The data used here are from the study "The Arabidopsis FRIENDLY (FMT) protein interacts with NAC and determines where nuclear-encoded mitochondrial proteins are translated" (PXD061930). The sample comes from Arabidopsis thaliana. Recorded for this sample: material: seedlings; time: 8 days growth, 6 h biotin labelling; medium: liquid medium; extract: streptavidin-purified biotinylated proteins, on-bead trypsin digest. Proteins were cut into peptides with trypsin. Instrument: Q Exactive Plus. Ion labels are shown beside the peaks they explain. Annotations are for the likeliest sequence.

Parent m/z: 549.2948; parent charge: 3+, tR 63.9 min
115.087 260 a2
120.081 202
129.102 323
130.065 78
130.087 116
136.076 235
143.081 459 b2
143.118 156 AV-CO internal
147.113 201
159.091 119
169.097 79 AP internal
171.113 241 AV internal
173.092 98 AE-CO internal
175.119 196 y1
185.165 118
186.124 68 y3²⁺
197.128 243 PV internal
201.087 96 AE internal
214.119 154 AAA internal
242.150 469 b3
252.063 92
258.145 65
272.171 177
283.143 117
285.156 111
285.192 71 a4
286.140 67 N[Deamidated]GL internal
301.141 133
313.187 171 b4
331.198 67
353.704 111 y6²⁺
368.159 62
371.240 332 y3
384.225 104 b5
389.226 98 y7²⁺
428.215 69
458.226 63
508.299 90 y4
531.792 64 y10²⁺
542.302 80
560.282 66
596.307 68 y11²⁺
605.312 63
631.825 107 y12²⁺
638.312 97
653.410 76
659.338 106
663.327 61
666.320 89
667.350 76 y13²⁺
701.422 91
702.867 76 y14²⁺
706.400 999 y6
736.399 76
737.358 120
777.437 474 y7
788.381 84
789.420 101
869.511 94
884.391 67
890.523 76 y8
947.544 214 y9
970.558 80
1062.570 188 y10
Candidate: AAVAAAEN[Deamidated]GLAPTHPVR
Estimated confidence: 99%
Modified residues: deamidation on N8
Molecular formula: C71H116N22O23
Theoretical neutral mass: 1644.8584 Da
Error: +2.5 ppm
Bond coverage: 13 of 16
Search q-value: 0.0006
Observed mass: 1644.863 Da
Order not shown by the fragments: P12-T13, P15-V16